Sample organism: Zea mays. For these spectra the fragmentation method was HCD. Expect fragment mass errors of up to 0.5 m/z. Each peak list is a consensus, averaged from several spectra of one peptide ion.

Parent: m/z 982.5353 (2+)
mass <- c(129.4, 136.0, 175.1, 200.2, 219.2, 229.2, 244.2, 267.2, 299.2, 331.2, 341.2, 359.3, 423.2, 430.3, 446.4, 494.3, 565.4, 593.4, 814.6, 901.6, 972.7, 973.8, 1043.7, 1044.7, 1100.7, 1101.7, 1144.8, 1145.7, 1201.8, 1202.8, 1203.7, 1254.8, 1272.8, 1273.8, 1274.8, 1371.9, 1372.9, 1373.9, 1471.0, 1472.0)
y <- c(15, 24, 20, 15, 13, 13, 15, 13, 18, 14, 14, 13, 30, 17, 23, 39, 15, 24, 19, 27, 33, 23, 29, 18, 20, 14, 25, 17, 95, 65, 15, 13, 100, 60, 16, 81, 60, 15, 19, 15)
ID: YMQAVVAGTAASGVLVSALR
Confidence in the match: near certain, 99%
Chemical formula: C86H146N24O26S | Calculated monoisotopic mass: 1963.0561 Da | Explained intensity: 77% | Cleavages seen: 13 of 19 | Order taken from the database: Y1-Q3, G13-V16, A18-L19
Identified fragments: 175.1 is y1 +R, 359.3 is y3 +AL, 446.4 is y4 +S, 814.6 is y8, 901.6 is y9 +S, 972.7 is y10 +A, 1043.7 is y11 +A, 1144.8 is y12 +T, 1201.8 is y13 +G, 1272.8 is y14 +A, 1371.9 is y15 +V, 1471.0 is y16 +V, 423.2 is b3 +YMQ, 494.3 is b4 +A, 593.4 is b5 +V, 1254.8 is y14-H2O, 267.2 is a2, 565.4 is a5, 1044.7 is y11 isotope, 1145.7 is y12 isotope, 1202.8 is y13 isotope, 1273.8 is y14 isotope, 1372.9 is y15 isotope, 1472.0 is y16 isotope